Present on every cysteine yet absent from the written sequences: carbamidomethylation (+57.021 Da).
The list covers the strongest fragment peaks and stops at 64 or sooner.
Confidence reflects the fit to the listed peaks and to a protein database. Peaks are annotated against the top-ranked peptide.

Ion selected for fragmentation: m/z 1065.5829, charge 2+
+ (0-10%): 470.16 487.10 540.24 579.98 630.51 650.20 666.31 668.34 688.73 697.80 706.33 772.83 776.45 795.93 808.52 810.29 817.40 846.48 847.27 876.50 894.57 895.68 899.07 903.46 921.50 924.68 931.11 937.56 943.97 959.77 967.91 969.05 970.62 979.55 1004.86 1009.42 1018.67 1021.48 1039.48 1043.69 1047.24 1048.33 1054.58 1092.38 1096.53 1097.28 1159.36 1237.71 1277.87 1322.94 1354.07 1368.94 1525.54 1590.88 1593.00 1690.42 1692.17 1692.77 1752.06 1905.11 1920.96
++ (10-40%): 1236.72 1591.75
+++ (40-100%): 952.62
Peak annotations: 808.52 [y6] | 921.50 [y7 +L] | 1236.72 [y10 +PFA] | 1590.88 [y13 +PQE] | 795.93 [y13^2+] | 846.48 [y14^2+ +T] | 952.62 [y16^2+ +PD] | 540.24 [b5] | 894.57 [b8 +PQE] | 903.46 [y7-H2O] | 876.50 [b8-H2O] | 1237.71 [y10 iso1] | 1591.75 [y13 iso1]
ID: ILPDTPQEPFALWEILNK(+6) 0.90
Mods: a heavy SILAC label on K18; Precursor error: +0.4 ppm; Matched intensity: 50%; Bonds covered: 6 of 17; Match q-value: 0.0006; Protein: Collagen alpha-1(XIV) chain (Col14a1, Q80X19); Taxon: Mus musculus; Measured neutral mass: 2129.151 Da; Residues the ladder does not order: P3-D4, P6-E8, P9-A11, W13-K18

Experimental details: Material from Mus musculus was analysed. Sample conditions: treatment: pulsed SILAC heavy lysine diet. The peptides result from digestion with trypsin. Dissociation method: CID. The fragment scans are low resolution (about ±0.5 m/z).